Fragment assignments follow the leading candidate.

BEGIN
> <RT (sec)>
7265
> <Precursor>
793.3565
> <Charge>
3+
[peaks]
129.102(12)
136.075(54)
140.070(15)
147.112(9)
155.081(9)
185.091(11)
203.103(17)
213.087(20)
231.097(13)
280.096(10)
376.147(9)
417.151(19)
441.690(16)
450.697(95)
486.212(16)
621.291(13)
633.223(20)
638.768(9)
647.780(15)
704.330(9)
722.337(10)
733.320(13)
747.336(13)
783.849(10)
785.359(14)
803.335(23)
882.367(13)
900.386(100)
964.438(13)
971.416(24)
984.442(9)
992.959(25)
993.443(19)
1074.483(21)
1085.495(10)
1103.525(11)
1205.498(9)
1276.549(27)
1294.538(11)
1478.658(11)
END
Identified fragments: [(136.075, "Imm-Y"), (155.081, "internal PG"), (203.103, "a2"), (213.087, "b2-H2O"), (231.097, "b2"), (280.096, "y2"), (376.147, "b3-H2O"), (417.151, "y3"), (441.690, "y8-H2O^2"), (450.697, "y8^2"), (486.212, "y9^2"), (633.223, "y5"), (638.768, "b12-H2O^2"), (647.780, "b12^2"), (704.330, "b13^2"), (803.335, "y7"), (882.367, "y8-H2O"), (900.386, "y8"), (964.438, "y18^2"), (971.416, "y9"), (984.442, "y19-NH3^2"), (992.959, "y19^2"), (1074.483, "y20^2"), (1205.498, "b11-H2O"), (1276.549, "b12-H2O"), (1294.538, "b12"), (1478.658, "b14")]
Suggested sequence: ETYGGSDLREDAIAPGISEHTC(+57.02)
Estimated confidence: 90%
Other candidates: none
Modifications: carbamidomethylation on C22
Formula: C98H152N28O39S
Theoretical neutral mass: 2377.0492 Da
Bonds covered: 10 of 21
Protein match: V-set and immunoglobulin domain-containing protein 2 (VSIG2, Q96IQ7)
Organism: Homo sapiens
Measured neutral mass: 2377.048 Da
Order taken from the database: E1-T2, G5-A12, G16-I17, S18-E19, T21-C22

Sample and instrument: The analysed material came from Homo sapiens. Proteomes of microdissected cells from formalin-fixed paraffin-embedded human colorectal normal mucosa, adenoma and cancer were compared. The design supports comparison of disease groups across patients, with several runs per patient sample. Recorded for this sample: material: colorectal tissue, microdissected cells (FFPE); clinical group: normal mucosa. Which fragmentation method? HCD.